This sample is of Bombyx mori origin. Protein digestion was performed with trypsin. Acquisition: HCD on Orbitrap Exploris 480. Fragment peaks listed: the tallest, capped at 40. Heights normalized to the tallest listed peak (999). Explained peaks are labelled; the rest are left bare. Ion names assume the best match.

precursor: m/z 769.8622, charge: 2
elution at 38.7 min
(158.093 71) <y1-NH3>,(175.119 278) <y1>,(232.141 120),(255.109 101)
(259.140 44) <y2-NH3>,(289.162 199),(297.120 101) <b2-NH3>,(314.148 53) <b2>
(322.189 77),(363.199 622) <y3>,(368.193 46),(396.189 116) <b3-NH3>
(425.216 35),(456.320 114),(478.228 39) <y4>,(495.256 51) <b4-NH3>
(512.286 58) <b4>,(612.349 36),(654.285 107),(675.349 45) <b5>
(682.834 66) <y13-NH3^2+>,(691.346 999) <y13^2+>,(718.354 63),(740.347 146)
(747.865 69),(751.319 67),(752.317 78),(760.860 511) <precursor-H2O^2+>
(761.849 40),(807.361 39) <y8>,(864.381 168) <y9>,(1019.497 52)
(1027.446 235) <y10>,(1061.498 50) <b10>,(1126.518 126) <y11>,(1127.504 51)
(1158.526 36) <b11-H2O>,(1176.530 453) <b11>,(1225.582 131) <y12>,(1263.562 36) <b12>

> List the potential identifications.
#1 (ac)-DRVVYGGNSADSTR (0.85)

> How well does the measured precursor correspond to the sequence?
Using the theoretical m/z of 769.8633, one obtains an error of -1.5 ppm.

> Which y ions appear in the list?
y1, y3, y4, y8, y9, y10, y11, y12 and y13.